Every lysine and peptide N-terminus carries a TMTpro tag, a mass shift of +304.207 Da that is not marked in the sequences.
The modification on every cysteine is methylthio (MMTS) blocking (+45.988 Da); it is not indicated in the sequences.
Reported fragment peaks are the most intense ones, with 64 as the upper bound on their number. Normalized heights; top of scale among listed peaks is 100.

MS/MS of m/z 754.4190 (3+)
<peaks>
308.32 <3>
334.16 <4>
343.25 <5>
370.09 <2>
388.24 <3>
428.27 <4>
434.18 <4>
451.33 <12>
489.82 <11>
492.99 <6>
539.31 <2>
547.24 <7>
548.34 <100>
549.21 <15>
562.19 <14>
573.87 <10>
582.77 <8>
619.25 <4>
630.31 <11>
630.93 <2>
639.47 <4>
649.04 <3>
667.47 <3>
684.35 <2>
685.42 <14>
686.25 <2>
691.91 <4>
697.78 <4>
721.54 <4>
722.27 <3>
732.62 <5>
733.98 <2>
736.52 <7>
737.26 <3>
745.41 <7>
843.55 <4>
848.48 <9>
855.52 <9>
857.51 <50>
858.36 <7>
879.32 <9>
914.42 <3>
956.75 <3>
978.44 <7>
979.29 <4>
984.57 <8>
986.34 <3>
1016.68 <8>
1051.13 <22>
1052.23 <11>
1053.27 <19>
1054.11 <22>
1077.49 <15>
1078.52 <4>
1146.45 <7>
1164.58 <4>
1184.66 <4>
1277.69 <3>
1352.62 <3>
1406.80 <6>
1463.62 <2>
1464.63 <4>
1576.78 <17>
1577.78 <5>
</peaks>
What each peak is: 451.33 -> y1 +K; 548.34 -> y2 +P; 685.42 -> y3 +H; 343.25 -> y3++; 855.52 -> y5 +GI; 428.27 -> y5++; 984.57 -> y6 +E; 1184.66 -> y8 +SI; 691.91 -> y10++ +VV; 914.42 -> y14++; 434.18 -> b1 +E; 562.19 -> b2 +Q; 619.25 -> b3 +G; 879.32 -> b5 +ME; 978.44 -> b6 +V; 489.82 -> b6++; 1077.49 -> b7 +V; 539.31 -> b7++; 1164.58 -> b8 +S; 582.77 -> b8++; 1277.69 -> b9 +I; 639.47 -> b9++; 1406.80 -> b10 +E; 1463.62 -> b11 +G; 1576.78 -> b12 +I; 857.51 -> b13++ +H; 667.47 -> y3-H2O; 573.87 -> b8-H2O++; 630.31 -> b9-H2O++; 848.48 -> b13-H2O++; 686.25 -> y3 iso1; 979.29 -> b6 iso1; 1078.52 -> b7 iso1; 1577.78 -> b12 iso1
Rank 1: EQGMEVVSIEGIHPK, probability 0.99
Modified residues: only the fixed ones
Molecular formula: C87[13C]14H167N21[15N]4O30S
Monoisotopic mass: 2260.2382 Da
Backbone bonds with an ion: 13 of 14
Source protein: Kelch-like ECH-associated protein 1 (KEAP1, Q14145)
Species: Homo sapiens
Residues whose order the peaks leave open: M4-E5

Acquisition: Organism: Homo sapiens. Conditions of this sample: strain: neuroblastoma cell line expressing inducible ALK-BirA*; material: cells; extract: streptavidin pull-down of biotinylated proteins. Enzyme used for proteolysis: trypsin. Precursors were fragmented using CID; instrument: Orbitrap Fusion Lumos. Low-resolution MS/MS; allow 0.5 m/z on fragment masses.